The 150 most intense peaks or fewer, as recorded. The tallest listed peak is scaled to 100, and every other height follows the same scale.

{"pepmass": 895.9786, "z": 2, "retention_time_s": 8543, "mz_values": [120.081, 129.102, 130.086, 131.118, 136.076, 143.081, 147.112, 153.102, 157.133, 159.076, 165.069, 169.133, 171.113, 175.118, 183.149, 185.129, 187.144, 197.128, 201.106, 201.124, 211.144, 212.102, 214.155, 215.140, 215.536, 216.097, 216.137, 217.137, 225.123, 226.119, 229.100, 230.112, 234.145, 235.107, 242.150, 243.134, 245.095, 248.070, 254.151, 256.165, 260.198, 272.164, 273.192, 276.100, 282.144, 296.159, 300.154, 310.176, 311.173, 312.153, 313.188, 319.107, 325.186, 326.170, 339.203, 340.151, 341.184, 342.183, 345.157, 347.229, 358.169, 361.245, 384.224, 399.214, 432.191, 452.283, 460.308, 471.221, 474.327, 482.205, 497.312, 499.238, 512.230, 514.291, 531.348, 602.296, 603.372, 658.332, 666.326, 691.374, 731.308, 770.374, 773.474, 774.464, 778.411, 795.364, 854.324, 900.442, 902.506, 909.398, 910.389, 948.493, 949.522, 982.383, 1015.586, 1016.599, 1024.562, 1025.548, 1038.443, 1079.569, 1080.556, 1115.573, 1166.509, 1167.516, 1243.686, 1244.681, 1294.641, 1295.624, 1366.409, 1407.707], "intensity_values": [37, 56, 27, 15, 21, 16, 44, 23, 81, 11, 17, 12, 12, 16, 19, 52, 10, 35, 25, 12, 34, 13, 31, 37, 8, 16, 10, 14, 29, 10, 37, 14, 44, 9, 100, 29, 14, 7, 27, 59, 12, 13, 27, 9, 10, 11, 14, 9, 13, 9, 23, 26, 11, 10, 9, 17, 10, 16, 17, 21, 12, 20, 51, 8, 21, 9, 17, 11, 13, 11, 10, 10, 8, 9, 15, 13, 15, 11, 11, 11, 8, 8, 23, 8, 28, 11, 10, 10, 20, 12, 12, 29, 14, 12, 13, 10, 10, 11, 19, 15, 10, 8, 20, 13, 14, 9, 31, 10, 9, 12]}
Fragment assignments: 129.102 y1-18; 130.086 y1-17; 143.081 b2; 147.112 y1; 234.145 y2; 256.165 b3; 313.188 internal-ALQ; 319.107 internal-SC[+57.0215]A; 345.157 internal-C[+57.0215]AL; 347.229 y3; 384.224 b4; 432.191 internal-LSC[+57.0215]A; 460.308 y4; 497.312 b5; 531.348 y5; 691.374 y6; 778.411 y7; 1294.641 y12
Peptide call: AALQISQMGLSC[+57.0215]ALISK [0.99]
Precursor error: -0.2 ppm
Explained intensity: 25%
Bonds covered: 11 of 16
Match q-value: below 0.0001
Protein: Succinate dehydrogenase flavoprotein subunit (sdhA, B4ESQ7)
Protein positions: 22-38
Species: Proteus mirabilis
Residues the ladder does not order: S6-L10

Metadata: Species in the dataset: Candida albicans and Proteus mirabilis HI4320. Experimental condition: strain: HI4320; medium: KBM cell culture medium; treatment: none (unconditioned medium); time: 5 h. The proteins underwent trypsin digestion. Mass spectrometer: Q Exactive HF.